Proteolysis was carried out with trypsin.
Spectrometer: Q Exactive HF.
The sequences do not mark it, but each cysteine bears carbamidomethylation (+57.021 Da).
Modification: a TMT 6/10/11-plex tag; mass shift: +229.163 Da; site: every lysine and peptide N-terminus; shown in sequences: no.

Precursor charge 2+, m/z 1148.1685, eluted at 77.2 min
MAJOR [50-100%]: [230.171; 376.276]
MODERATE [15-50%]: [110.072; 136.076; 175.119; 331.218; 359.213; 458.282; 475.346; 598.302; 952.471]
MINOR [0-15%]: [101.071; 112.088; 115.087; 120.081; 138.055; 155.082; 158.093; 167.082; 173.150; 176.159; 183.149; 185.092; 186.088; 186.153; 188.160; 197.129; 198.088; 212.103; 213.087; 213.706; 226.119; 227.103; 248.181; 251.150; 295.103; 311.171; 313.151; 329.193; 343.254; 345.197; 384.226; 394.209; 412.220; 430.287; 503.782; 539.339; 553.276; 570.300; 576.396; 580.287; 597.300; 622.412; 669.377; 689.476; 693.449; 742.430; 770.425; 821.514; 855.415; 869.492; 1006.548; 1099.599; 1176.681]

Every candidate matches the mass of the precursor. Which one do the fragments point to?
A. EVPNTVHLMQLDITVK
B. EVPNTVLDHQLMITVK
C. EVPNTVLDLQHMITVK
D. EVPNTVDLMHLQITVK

Select A (EVPNTVHLMQLDITVK). Matched b and y ions: 11 for A, 9 for B, 9 for C and 9 for D.

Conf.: confident
Fragment matches: 101.071 (immonium Q) | 110.072 (immonium H) | 230.171 (whole tag) | 311.171 (internal-VPN) | 313.151 (internal-PNT) | 331.218 (a1) | 359.213 (b1) | 376.276 (y1) | 412.220 (internal-VPNT) | 430.287 (a2) | 458.282 (b2) | 475.346 (y2) | 576.396 (y3) | 669.377 (b4) | 689.476 (y4) | 742.430 (a5) | 770.425 (b5) | 869.492 (b6) | 1006.548 (b7) | 1176.681 (y8)